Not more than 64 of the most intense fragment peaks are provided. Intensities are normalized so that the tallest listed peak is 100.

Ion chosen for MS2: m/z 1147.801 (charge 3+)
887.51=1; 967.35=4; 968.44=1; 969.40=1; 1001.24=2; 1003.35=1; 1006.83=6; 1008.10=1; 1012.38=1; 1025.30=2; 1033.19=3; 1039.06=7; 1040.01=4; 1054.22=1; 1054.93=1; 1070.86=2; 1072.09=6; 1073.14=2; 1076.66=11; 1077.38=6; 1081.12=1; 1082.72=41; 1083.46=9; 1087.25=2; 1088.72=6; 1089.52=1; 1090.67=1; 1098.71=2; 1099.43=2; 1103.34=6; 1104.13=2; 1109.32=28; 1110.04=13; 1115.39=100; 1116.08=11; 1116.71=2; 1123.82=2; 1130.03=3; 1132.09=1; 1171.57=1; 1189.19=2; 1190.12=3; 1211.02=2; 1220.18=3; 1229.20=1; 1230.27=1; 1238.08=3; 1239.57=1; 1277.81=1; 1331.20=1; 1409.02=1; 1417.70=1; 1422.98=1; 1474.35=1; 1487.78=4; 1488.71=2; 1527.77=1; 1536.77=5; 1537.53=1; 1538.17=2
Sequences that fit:
1. LDHELS(+79.97)LDRESEAGTGSSEHEDGEREGS(+79.97)PR: weak, 50%
2. LDHELSLDRES(+79.97)EAGTGSSEHEDGEREGS(+79.97)PR: very weak, 10%
3. something unlisted: weak, 40%
Localization is not certain.
Peak identities (best match): 967.35 (y8), 1082.72 (y9), 1077.38 (y20++), 1220.18 (y22++), 1110.04 (y29+++), 1116.08 (b20++), 1238.08 (b22++), 1189.19 (b22-H3PO4++), 1536.77 (b28-H3PO4++), 1115.39 (precursor-H3PO4+++), 968.44 (y8 iso1)

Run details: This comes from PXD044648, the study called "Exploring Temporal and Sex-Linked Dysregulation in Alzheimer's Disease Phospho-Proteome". The biological source of the sample is Mus musculus. Conditions of this sample: material: hippocampus; time: 9 months of age; extract: TiO2-enriched phosphopeptides. Protein cleavage by trypsin. These are CID spectra acquired on LTQ Orbitrap Elite. MS2 resolution: low (0.5 m/z tolerance).